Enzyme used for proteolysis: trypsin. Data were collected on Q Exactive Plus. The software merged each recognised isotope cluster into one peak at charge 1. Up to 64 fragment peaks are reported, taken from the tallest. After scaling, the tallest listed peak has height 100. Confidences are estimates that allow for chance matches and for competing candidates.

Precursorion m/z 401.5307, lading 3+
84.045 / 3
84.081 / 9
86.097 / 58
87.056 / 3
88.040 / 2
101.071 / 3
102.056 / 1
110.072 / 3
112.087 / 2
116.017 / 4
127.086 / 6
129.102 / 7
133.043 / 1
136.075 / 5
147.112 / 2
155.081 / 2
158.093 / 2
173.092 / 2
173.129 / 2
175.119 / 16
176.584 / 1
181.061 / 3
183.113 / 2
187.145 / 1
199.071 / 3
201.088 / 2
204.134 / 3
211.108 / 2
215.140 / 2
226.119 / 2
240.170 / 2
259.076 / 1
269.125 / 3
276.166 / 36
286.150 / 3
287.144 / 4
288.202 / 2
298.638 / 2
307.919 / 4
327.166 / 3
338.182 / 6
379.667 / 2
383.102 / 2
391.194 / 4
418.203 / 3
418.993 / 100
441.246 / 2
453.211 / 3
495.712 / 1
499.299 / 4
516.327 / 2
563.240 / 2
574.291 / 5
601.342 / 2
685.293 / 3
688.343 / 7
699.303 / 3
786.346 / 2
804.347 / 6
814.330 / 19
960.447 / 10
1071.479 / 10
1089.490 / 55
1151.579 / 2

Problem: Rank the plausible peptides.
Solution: IERPGSGDDTR (confident)

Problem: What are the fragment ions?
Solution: E-H2O immonium = 84.045; L/I immonium = 86.097; D immonium = 88.040; E immonium = 102.056; R-NH3 immonium = 112.087; internal PG-CO = 127.086; internal PG = 155.081; y1-NH3 = 158.093; y1 = 175.119; a2 = 215.140; y2 = 276.166; internal ER = 286.150; y3 = 391.194; y5 = 563.240; y8 = 804.347; y9 = 960.447; y10-H2O = 1071.479; y10 = 1089.490

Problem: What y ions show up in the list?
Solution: y1, y2, y3, y5, y8, y9 and y10.

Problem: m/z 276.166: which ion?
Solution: m/z 276.166 is assigned as y2, that is, the last 2 residues (TR), charge 1+.